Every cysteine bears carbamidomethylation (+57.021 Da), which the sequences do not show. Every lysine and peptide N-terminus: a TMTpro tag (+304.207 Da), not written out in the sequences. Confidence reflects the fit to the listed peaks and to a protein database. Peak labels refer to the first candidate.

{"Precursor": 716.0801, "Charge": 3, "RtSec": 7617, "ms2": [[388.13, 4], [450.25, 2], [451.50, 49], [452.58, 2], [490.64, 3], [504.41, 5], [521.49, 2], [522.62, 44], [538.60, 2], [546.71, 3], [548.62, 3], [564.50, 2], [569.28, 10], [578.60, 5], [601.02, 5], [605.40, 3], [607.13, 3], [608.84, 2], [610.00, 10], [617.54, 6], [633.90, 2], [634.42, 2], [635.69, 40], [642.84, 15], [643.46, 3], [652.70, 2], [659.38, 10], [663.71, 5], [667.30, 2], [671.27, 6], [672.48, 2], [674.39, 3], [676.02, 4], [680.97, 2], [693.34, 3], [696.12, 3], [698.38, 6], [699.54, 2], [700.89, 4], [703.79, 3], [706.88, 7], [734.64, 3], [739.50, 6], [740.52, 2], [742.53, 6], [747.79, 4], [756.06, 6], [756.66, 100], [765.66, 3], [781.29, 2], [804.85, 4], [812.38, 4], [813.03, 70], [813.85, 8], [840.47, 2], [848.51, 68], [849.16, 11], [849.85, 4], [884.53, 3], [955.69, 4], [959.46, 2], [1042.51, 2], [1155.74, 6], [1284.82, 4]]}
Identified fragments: 451.50 (y1 +K); 522.62 (y2 +A); 635.69 (y3 +L); 734.64 (y4 +V); 739.50 (b4); 955.69 (b6 +TD); 1155.74 (b8 +SL); 1284.82 (b9 +E); 642.84 (b9 2+); 756.66 (b11 2+ +QV); 813.03 (b12 2+ +L); 569.28 (b8-H2O 2+); 740.52 (b4 isotope)
Best match: FTSVTDSLEQVLAK, 99%
Mods: only the fixed ones | Chemical formula: C84[13C]14H162N18[15N]4O30 | Calculated mass: 2145.2178 Da | Error: +0.3 ppm | Explained intensity: 57% | Backbone bonds with an ion: 8 of 13 | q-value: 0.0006 | Protein match: Nebulin (Neb, A0A571BF58) | Protein's organism: Mus musculus | Measured neutral mass: 2145.218 Da | Residues the ladder does not order: F1-V4, T5-D6, S7-L8

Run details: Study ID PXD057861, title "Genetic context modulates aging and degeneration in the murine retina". Sample organism: Mus musculus. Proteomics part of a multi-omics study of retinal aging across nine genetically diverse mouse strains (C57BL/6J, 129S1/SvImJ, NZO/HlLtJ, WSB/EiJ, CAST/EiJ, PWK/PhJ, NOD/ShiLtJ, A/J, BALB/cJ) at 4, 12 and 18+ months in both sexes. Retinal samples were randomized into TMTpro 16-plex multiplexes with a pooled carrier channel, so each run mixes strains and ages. The protease here was trypsin. MS2 spectra: CID, acquired on Orbitrap Eclipse. Expect fragment mass errors of up to 0.5 m/z.